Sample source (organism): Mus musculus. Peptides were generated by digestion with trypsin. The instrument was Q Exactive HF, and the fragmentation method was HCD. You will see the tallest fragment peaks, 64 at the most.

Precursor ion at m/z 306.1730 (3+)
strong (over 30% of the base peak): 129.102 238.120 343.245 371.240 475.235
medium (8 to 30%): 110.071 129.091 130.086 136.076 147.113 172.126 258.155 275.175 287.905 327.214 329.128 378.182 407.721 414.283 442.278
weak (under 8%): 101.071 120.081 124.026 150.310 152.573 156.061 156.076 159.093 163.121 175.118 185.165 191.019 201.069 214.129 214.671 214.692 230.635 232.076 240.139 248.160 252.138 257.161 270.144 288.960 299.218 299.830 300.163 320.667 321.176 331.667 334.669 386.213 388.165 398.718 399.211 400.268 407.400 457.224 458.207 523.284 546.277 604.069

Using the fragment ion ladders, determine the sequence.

With m/z 306.1730 and charge 3+, the precursor has a neutral mass of 915.497 Da.

y series, read from the C-terminus, beginning at water plus a proton (19.018):
y1 147.113: +128.095 = K
y2 275.175: +128.062 = Q
y3 378.182: +103.007 = C
y4 475.235: +97.053 = P
y5 546.277: +71.042 = A
MH+ minus the last y ion: 370.23 = a gap of unknown composition

b ladder from the N-terminus, baseline proton = 1.007:
b2 258.155: +257.148 = a gap that may be E + K, or R + T (this step gives no order)
b3 371.240: +113.085 = L/I
b4 442.278: +71.038 = A

These steps get as far as {257.148}LAPCQK, leaving the gaps open. Read L as L or I.

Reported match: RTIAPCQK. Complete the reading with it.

Gap 257.148 -> RT (257.149)
The peptide's calculated mass is 915.496 Da.

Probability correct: 0.99
Fragment ions: 147.113 (y1), 275.175 (y2), 378.182 (y3), 475.235 (y4), 238.120 (y4++), 546.277 (y5), 258.155 (b2), 371.240 (b3), 442.278 (b4), 129.102 (y1-H2O), 130.086 (y1-NH3), 257.161 (y2-H2O), 457.224 (y4-H2O), 458.207 (y4-NH3), 343.245 (a3), 414.283 (a4), 201.069 (internal PC), 232.076 (internal CQ), 329.128 (internal PCQ), 101.071 (immonium Q)